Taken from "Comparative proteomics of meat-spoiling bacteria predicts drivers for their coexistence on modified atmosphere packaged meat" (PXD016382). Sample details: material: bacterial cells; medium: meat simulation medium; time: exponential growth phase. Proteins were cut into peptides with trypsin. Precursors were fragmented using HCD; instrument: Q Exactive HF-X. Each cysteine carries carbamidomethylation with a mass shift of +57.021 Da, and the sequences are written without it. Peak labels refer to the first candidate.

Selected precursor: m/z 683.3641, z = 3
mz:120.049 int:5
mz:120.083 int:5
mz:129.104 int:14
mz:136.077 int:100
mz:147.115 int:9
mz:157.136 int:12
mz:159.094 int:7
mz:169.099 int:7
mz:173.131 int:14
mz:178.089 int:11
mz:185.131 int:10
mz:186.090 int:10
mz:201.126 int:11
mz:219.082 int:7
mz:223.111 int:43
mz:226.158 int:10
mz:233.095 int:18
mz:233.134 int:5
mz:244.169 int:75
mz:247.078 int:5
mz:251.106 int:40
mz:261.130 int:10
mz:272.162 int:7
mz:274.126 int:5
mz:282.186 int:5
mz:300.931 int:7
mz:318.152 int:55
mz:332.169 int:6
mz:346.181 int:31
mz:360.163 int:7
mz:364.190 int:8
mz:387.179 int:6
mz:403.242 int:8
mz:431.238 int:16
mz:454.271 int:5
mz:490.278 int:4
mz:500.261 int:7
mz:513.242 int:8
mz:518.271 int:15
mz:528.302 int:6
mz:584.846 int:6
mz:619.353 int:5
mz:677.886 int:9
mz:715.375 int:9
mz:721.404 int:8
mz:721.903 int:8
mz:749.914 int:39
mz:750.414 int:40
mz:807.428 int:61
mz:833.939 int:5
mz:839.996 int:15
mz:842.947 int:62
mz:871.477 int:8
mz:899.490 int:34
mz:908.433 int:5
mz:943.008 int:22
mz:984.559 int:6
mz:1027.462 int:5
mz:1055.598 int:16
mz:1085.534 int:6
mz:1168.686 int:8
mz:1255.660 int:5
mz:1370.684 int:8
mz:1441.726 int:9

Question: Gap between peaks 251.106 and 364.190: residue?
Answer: Gap of 113.084 observed, consistent with residue mass 113.084 for leucine or isoleucine (L/I).

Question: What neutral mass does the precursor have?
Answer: Evaluating 3 × (m/z − 1.00728) gives 2047.070 Da.

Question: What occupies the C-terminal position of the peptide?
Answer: The residue is lysine (K).

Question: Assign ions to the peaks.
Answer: y1 +K 147.115, y2 +P 244.169, y7 715.375, y8 +R 871.477, y9 +I 984.559, y10 +A 1055.598, y10^2+ 528.302, y11 +I 1168.686, y11^2+ 584.846, y12^2+ +W 677.886, y13^2+ +S 721.404, y14^2+ +G 749.914, y15^2+ +D 807.428, y16^2+ +A 842.947, y17^2+ +L 899.490, y18^2+ +S 943.008, b2 +YS 251.106, b3 +L 364.190, y1-18 129.104, y2-18 226.158, y16-18^2+ 833.939, b2-18 233.095, b3-18 346.181, a2 223.111, internal-LA-28 157.136, internal-SL-28 173.131, internal-LA 185.131, internal-SL 201.126, internal-SLA 272.162, Y immonium 136.077, W immonium 159.094, y13^2+ M+1 721.903, y14^2+ M+1 750.414

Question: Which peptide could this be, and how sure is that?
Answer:
- YSLADGSWIAIRPSGTEPK - 99%

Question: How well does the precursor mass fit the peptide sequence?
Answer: Using the theoretical m/z of 683.3531, one obtains an error of +16.1 ppm.

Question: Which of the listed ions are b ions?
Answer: b2 and b3.